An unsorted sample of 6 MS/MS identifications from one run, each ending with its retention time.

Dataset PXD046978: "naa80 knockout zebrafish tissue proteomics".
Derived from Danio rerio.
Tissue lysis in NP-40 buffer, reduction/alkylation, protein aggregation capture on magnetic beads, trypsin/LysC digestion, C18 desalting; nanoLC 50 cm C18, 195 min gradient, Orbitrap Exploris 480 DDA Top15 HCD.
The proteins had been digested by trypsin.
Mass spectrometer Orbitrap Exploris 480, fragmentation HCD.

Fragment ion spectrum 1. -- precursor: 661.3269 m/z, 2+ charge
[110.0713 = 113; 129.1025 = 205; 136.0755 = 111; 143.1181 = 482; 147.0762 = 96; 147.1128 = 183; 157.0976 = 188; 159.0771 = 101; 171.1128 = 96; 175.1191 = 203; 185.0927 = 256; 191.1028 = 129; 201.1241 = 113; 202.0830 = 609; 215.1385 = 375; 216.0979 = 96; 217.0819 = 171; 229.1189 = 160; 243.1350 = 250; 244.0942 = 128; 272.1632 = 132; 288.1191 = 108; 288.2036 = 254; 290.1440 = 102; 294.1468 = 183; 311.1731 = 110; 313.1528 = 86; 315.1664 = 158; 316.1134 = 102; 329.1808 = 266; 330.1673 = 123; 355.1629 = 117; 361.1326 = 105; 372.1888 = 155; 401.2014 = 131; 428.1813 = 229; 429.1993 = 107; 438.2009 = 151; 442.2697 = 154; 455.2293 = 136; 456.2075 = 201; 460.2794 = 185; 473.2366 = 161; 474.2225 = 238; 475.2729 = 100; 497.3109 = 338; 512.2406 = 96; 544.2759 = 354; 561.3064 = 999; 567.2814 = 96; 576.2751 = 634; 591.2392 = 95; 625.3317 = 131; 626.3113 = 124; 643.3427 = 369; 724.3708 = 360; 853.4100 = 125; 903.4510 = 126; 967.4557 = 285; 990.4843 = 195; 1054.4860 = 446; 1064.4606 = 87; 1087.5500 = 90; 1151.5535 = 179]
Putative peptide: GLPSNEYPGLM[+15.9949]K - secure
Matched peaks: [(129.10, "y1-H2O+"), (136.08, "Imm-Y"), (143.12, "a2+"), (147.11, "y1+"), (171.11, "b2+"), (294.15, "y2+"), (497.31, "y5-CH4SO+"), (544.28, "y5-NH3+"), (561.31, "y5+"), (576.28, "y10++"), (591.24, "internal-PSNEY"), (724.37, "y6+"), (853.41, "y7+"), (903.45, "y8-CH4SO+"), (967.46, "y8+"), (990.48, "y9-CH4SO+"), (1054.49, "y9+")]
RT: 52.8 min

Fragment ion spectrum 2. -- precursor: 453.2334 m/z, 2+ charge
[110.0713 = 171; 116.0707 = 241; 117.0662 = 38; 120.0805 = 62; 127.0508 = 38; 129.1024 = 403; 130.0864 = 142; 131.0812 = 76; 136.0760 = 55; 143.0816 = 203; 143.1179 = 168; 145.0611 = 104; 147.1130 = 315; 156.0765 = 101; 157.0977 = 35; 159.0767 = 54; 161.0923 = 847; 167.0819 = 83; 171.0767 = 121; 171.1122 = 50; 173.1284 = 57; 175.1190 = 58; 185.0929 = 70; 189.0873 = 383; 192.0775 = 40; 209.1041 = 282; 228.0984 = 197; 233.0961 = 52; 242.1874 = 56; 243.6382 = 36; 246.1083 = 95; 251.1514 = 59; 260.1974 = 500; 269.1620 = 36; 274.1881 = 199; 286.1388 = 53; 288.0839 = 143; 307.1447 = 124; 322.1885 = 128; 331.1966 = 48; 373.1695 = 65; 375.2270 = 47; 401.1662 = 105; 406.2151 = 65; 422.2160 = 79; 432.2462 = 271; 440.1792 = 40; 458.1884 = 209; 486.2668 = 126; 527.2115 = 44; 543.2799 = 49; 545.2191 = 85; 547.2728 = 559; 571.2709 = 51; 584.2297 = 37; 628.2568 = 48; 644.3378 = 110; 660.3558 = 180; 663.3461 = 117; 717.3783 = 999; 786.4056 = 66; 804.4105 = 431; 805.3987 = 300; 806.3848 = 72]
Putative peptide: TSGIDGDIK - secure
Matched peaks: [(117.07, "internal-SG-CO"), (127.05, "internal-SG-H2O"), (129.10, "y1-H2O+"), (130.09, "y1-NH3+"), (143.12, "internal-GI-CO"), (145.06, "internal-SG"), (147.11, "y1+"), (161.09, "a2+"), (171.08, "b2-H2O+"), (171.11, "internal-GI"), (189.09, "b2+"), (228.10, "b3-H2O+"), (242.19, "y2-H2O+"), (246.11, "b3+"), (260.20, "y2+"), (286.14, "internal-GID"), (288.08, "internal-DGD"), (373.17, "internal-SGID"), (375.23, "y3+"), (401.17, "internal-IDGD"), (432.25, "y4+"), (547.27, "y5+"), (628.26, "b7-H2O+"), (660.36, "y6+"), (717.38, "y7+"), (786.41, "y8-H2O+"), (804.41, "y8+")]
RT: 29.6 min

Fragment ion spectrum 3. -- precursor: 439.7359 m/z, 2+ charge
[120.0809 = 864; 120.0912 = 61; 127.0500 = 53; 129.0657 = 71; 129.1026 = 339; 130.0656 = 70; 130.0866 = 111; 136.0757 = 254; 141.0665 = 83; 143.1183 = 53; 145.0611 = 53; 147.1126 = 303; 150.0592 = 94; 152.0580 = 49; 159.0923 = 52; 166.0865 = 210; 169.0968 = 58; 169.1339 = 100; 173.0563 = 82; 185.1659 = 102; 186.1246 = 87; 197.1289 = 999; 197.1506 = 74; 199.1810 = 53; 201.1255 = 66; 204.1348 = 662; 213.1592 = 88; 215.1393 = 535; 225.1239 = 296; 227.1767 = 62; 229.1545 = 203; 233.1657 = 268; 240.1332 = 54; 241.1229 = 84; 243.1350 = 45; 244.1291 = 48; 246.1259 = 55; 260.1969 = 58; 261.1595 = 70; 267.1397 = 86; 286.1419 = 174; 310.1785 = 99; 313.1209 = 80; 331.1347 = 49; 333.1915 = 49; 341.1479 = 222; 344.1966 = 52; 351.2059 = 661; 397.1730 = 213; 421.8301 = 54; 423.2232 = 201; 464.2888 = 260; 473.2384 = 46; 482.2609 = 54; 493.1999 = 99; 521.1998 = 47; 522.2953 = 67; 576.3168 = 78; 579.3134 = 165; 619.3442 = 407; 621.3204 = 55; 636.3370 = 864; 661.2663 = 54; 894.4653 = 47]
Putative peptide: ELGDIFGK - secure
Matched peaks: [(120.08, "Imm-F"), (129.10, "y1-H2O+"), (130.09, "y1-NH3+"), (145.06, "internal-GD-CO"), (147.11, "y1+"), (173.06, "internal-GD"), (186.12, "y2-H2O+"), (204.13, "y2+"), (215.14, "a2+"), (225.12, "b2-H2O+"), (233.17, "internal-IF-CO"), (243.14, "b2+"), (261.16, "internal-IF"), (286.14, "internal-LGD"), (333.19, "y3-H2O+"), (351.21, "y3+"), (397.17, "b4-H2O+"), (464.29, "y4+"), (579.31, "y5+"), (636.34, "y6+")]
RT: 82.4 min

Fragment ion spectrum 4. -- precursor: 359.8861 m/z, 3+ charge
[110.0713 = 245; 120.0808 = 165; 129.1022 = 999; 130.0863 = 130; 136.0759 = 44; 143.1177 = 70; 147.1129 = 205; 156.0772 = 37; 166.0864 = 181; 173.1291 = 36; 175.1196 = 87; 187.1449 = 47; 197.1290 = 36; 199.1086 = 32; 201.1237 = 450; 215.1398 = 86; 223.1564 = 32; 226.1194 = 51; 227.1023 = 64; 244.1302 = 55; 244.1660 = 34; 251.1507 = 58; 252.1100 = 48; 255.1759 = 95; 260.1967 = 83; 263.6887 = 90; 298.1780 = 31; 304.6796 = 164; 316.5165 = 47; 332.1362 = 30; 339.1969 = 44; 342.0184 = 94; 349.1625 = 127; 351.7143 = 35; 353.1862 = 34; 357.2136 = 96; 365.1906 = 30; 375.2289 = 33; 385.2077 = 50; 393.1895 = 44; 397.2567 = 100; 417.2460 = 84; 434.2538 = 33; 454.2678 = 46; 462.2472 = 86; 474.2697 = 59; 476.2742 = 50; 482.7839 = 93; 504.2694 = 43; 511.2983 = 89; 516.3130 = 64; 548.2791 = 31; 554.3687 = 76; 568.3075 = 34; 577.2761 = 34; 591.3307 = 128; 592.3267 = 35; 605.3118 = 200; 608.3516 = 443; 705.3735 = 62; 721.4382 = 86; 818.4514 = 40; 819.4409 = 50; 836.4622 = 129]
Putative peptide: IKDLPNHLK - secure
Matched peaks: [(110.07, "Imm-H"), (129.10, "y1-H2O+"), (130.09, "y1-NH3+"), (147.11, "y1+"), (260.20, "y2+"), (304.68, "y5++"), (349.16, "internal-PNH"), (357.21, "b3+"), (365.19, "internal-NHL"), (397.26, "y3+"), (454.27, "internal-KDLP"), (462.25, "internal-LPNH"), (474.27, "y8-NH3++"), (482.78, "y8++"), (511.30, "y4+"), (591.33, "y5-NH3+"), (608.35, "y5+"), (721.44, "y6+"), (818.45, "b7+"), (819.44, "y7-NH3+"), (836.46, "y7+")]
RT: 25.7 min

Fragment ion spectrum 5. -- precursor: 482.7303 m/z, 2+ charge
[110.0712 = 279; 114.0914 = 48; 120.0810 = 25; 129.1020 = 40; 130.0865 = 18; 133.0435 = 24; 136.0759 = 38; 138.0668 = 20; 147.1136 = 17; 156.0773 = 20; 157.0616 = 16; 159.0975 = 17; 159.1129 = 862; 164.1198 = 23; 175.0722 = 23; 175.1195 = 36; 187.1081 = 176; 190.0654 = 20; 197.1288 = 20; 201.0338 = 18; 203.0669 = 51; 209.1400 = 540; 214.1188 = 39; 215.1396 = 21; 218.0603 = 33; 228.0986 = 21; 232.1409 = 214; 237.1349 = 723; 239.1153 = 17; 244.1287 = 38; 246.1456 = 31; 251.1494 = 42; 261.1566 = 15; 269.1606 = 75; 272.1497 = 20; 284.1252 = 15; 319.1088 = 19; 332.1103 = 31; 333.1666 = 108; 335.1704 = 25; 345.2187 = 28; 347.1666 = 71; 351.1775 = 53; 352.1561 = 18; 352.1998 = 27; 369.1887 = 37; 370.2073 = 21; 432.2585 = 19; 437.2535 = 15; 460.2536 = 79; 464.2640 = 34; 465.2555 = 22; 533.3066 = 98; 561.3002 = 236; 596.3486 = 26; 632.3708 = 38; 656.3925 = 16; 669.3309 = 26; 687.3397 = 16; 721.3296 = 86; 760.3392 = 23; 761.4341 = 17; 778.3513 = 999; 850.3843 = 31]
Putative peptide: SVGC[+57.0215]TIDGR - secure
Matched peaks: [(133.04, "Imm-C(cam)"), (159.11, "a2+"), (175.12, "y1+"), (187.11, "b2+"), (190.07, "internal-GC[+57.0215]-CO"), (197.13, "internal-TI-H2O"), (215.14, "internal-TI"), (218.06, "internal-GC[+57.0215]"), (232.14, "y2+"), (244.13, "b3+"), (272.15, "y5-H2O++"), (319.11, "internal-GC[+57.0215]T"), (347.17, "y3+"), (460.25, "y4+"), (561.30, "y5+"), (721.33, "y6+"), (760.34, "y7-H2O+"), (778.35, "y7+")]
RT: 26.6 min

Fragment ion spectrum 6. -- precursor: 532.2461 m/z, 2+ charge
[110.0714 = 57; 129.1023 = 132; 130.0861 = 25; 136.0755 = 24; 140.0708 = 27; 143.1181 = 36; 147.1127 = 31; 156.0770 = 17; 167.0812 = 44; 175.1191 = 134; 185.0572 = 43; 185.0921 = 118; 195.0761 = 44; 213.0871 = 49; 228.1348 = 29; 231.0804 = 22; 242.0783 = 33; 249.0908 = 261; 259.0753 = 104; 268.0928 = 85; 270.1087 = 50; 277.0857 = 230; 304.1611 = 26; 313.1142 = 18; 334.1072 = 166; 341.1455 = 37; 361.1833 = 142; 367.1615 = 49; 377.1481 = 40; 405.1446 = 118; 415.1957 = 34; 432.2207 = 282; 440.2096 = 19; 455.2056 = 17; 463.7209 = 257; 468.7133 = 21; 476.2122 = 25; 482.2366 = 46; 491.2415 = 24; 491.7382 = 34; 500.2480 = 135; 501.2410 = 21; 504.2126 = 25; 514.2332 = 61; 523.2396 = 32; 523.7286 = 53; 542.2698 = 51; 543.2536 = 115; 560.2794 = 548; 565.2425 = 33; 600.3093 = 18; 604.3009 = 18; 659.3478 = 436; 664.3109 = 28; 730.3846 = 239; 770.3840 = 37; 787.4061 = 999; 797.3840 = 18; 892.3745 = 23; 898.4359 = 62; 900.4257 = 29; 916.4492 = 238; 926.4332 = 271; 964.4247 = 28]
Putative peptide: M[+15.9949]EGAVQAGER - secure
Matched peaks: [(175.12, "y1+"), (213.09, "b2-CH4SO+"), (228.13, "internal-VQ"), (249.09, "a2+"), (259.08, "b2-H2O+"), (270.11, "b3-CH4SO+"), (277.09, "b2+"), (304.16, "y2+"), (334.11, "b3+"), (341.15, "b4-CH4SO+"), (361.18, "y3+"), (377.15, "a4+"), (405.14, "b4+"), (415.20, "y4-NH3+"), (432.22, "y4+"), (500.25, "precursor-CH4SO++"), (504.21, "b5+"), (523.24, "precursor-H2O++"), (523.73, "precursor-NH3++"), (542.27, "y5-H2O+"), (543.25, "y5-NH3+"), (560.28, "y5+"), (659.35, "y6+"), (730.38, "y7+"), (770.38, "y8-NH3+"), (787.41, "y8+"), (898.44, "y9-H2O+"), (916.45, "y9+")]
RT: 22.3 min